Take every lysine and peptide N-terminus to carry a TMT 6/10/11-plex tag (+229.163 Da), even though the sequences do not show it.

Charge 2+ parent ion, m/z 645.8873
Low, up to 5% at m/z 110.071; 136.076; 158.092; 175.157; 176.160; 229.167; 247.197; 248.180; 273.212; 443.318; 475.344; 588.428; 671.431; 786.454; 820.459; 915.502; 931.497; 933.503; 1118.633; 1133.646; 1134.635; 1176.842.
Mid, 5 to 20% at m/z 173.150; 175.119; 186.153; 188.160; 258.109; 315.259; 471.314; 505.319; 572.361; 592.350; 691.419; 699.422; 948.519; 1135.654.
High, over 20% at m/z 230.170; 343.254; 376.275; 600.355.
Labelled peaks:
230.170: cleaved tag
376.275: y1
343.254: b1
600.355: b3
315.259: a1
471.314: b2
592.350: y3
691.419: y4
699.422: b4
572.361: a3
505.319: y2
948.519: y6
258.109: QE internal
786.454: b5
820.459: y5
915.502: b6
931.497: y6-NH3
443.318: a2
671.431: a4
Ranked matches:
1. IQEVSEK - confident, 99%
Elemental formula: C51[13C]8H101N11[15N]2O18 | Theoretical neutral mass: 1289.7597 Da | Mass error: +0.3 ppm | Share of listed intensity explained: 77% | Bonds covered: 6 of 6 | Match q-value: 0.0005

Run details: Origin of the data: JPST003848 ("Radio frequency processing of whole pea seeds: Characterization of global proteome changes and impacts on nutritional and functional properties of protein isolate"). The sample was taken from Lathyrus oleraceus subsp. oleraceus. Sample conditions: material: seed protein isolate. The peptides come from proteins digested with trypsin. Instrument and fragmentation method: Q Exactive, HCD.